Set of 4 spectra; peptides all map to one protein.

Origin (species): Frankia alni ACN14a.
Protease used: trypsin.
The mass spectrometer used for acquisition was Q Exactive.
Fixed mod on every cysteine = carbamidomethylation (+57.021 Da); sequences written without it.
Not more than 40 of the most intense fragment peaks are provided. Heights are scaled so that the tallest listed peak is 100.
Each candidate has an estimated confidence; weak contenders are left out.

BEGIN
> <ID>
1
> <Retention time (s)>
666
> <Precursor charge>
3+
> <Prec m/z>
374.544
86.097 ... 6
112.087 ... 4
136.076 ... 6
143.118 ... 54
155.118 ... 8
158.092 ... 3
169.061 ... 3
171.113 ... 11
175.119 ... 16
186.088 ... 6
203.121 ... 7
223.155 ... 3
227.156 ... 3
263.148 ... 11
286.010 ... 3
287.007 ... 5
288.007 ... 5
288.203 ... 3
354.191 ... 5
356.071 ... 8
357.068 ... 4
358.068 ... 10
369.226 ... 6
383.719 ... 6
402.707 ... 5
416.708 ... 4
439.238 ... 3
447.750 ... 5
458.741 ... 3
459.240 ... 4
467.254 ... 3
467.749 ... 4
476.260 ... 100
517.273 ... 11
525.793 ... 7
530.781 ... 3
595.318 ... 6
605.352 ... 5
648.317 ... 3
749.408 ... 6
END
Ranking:
1) AVGQGSPRPPR [99%]
Peak labels: 175.119 [y1], 369.226 [y3], 383.719 [y7++], 447.750 [y8++], 476.260 [y9++], 525.793 [y10++], 171.113 [b2], 158.092 [y1-NH3], 605.352 [y5-NH3], 749.408 [y7-NH3], 439.238 [y8-NH3++], 467.254 [y9-H2O++], 467.749 [y9-NH3++], 143.118 [a2], 186.088 [int(GQ)], 112.087 [immonium R-NH3]

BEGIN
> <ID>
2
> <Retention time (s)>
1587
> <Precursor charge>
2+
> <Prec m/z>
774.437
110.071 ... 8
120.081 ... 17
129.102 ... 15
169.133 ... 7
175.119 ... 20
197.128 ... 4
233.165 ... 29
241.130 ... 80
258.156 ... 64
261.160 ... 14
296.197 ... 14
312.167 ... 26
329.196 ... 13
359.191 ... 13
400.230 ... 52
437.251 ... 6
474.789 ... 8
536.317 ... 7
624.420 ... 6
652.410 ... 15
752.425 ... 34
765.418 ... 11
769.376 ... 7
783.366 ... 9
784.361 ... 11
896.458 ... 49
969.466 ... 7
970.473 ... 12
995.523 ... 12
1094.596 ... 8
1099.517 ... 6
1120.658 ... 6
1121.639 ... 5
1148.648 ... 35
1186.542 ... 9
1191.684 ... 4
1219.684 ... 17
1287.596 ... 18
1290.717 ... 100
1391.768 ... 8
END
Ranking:
1) TRPVVVPGAAAEAPGR [99%]
Peak labels: 175.119 [y1], 329.196 [y3], 400.230 [y4], 896.458 [y10], 995.523 [y11], 1094.596 [y12], 1290.717 [y14], 258.156 [b2], 652.410 [b6], 474.789 [b10++], 1148.648 [b12], 1219.684 [b13], 312.167 [y3-NH3], 241.130 [b2-NH3], 437.251 [b4-NH3], 536.317 [b5-NH3], 624.420 [a6], 1191.684 [a13], 169.133 [int(PV-CO)], 197.128 [int(PV)], 296.197 [int(PVV)]

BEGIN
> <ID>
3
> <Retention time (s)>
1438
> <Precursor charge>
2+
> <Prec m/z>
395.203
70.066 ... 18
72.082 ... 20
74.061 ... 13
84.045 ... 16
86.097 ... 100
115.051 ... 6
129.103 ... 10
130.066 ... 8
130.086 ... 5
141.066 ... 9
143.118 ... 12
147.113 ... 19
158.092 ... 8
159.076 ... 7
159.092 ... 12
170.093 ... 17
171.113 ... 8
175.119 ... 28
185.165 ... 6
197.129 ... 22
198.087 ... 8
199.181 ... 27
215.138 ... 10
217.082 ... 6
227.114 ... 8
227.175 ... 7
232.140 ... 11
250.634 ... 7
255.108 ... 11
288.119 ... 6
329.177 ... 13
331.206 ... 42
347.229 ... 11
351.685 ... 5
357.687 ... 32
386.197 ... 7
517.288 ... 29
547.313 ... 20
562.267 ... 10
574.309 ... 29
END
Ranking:
1) GGTGWGVR [99%]
Peak labels: 175.119 [y1], 331.206 [y3], 517.288 [y4], 574.309 [y5], 115.051 [b2], 158.092 [y1-NH3], 250.634 [y4-NH3++], 329.177 [y6-H2O++], 357.687 [y7-H2O++], 198.087 [b3-H2O], 255.108 [b4-H2O], 386.197 [p-H2O++], 72.082 [immonium V], 74.061 [immonium T], 159.092 [immonium W]

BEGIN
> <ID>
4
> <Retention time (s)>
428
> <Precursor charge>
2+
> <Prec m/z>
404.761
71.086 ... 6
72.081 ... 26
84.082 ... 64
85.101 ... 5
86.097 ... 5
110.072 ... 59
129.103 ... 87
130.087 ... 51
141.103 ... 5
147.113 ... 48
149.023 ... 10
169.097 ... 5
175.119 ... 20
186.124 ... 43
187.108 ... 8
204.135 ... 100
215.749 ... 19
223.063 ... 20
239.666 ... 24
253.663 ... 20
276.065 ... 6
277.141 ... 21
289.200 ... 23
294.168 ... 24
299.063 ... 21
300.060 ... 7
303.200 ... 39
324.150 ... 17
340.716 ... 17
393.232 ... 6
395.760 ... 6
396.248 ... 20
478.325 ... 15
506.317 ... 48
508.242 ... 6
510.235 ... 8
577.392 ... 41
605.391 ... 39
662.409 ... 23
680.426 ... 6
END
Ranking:
1) HRVLVGK [99%]
Peak labels: 147.113 [y1], 204.135 [y2], 303.200 [y3], 294.168 [b2], 393.232 [b3], 506.317 [b4], 253.663 [b4++], 605.391 [b5], 662.409 [b6], 129.103 [y1-H2O], 130.087 [y1-NH3], 186.124 [y2-H2O], 187.108 [y2-NH3], 277.141 [b2-NH3], 478.325 [a4], 577.392 [a5], 395.760 [p-H2O++], 396.248 [p-NH3++], 72.081 [immonium V], 84.082 [immonium K-NH3], 86.097 [immonium L/I], 110.072 [immonium H]

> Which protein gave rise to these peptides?
Probable cytosol aminopeptidase (pepA, Q0RCV5).

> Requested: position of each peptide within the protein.
TRPVVVPGAAAEAPGR (178-193), AVGQGSPRPPR (324-334), HRVLVGK (364-370), GGTGWGVR (588-595).

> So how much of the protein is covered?
Residues covered: 42; residues in the protein: 619; coverage: 7%.